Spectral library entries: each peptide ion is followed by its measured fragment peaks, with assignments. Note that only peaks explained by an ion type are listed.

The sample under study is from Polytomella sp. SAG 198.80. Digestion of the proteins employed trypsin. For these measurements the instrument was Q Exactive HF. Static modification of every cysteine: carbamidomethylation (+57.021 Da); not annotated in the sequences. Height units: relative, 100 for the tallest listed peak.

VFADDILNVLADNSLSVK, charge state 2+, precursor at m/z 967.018
(120.081 m/z, 4) imm F
(129.102 m/z, 2) y1-H2O
(147.113 m/z, 1) y1
(201.123 m/z, 2) internal SL
(219.149 m/z, 10) a2
(228.133 m/z, 2) internal LN
(229.118 m/z, 3) internal DI
(247.144 m/z, 9) b2
(284.197 m/z, 2) internal VLA
(302.097 m/z, 6) internal ADD
(315.207 m/z, 3) y3-H2O
(318.181 m/z, 2) b3
(327.204 m/z, 3) internal LNV
(333.213 m/z, 6) y3
(334.141 m/z, 3) internal FAD
(344.146 m/z, 4) internal DDI
(415.182 m/z, 4) internal ADDI
(433.207 m/z, 4) b4
(446.295 m/z, 2) y4
(449.164 m/z, 11) internal FADD
(530.227 m/z, 4) b5-H2O
(533.329 m/z, 10) y5
(548.236 m/z, 14) b5
(643.309 m/z, 6) b6-H2O
(647.373 m/z, 28) y6
(661.325 m/z, 7) b6
(762.398 m/z, 18) y7
(833.435 m/z, 47) y8
(871.426 m/z, 9) b8-NH3
(946.515 m/z, 100) y9
(1045.574 m/z, 23) y10
(1159.625 m/z, 78) y11
(1255.679 m/z, 16) y12-NH3
(1272.708 m/z, 75) y12
(1385.786 m/z, 18) y13
Est. probability: 99%

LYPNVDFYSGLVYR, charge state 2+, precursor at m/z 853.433
(136.076 m/z, 2) imm Y
(175.119 m/z, 2) y1
(212.103 m/z, 9) internal PN
(249.159 m/z, 4) a2
(311.171 m/z, 4) internal PNV
(338.181 m/z, 1) y2
(426.198 m/z, 6) internal PNVD
(437.249 m/z, 1) y3
(573.267 m/z, 1) internal PNVDF
(607.354 m/z, 6) y5
(694.387 m/z, 21) y6
(706.839 m/z, 1) y12-NH3^2
(715.359 m/z, 4) y12^2
(857.450 m/z, 34) y7
(1004.516 m/z, 59) y8
(1119.544 m/z, 100) y9
(1218.613 m/z, 58) y10
(1332.658 m/z, 54) y11
(1429.709 m/z, 65) y12
Est. probability: 99%